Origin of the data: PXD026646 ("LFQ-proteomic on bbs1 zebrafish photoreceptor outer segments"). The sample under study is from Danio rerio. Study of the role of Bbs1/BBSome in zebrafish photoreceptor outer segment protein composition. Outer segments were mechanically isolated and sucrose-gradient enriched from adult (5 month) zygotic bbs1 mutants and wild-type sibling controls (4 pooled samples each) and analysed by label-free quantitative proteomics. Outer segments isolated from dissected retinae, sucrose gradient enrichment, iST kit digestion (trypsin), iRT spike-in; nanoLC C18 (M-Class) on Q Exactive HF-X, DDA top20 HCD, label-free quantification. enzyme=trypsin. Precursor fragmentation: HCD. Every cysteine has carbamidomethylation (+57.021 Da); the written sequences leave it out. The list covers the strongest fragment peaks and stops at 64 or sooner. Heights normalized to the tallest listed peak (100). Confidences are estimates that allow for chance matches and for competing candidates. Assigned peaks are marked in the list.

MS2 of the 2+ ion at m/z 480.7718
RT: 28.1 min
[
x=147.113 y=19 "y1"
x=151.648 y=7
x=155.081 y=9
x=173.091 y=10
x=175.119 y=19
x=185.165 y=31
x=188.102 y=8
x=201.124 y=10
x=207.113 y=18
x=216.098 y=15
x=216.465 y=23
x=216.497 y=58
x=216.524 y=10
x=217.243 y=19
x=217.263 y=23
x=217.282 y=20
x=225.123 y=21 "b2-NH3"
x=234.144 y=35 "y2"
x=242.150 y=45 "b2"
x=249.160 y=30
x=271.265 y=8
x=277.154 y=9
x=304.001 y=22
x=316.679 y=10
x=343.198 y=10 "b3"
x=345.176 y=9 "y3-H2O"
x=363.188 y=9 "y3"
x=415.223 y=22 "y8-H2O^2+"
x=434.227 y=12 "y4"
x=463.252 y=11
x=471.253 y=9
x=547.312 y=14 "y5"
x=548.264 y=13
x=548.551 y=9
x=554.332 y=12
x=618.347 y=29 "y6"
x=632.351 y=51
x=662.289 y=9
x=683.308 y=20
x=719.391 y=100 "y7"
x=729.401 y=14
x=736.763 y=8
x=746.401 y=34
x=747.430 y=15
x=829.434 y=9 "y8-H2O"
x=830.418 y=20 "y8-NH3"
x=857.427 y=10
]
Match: LQTALAESK (confidence 99%)
Formula: C41H73N11O15
Matched intensity: 38%
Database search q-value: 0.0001
Protein: Synaptosomal-associated protein 29 isoform X1 (snap29, A0AC58G757)
Species: Danio rerio
Order not shown by the fragments: L1-Q2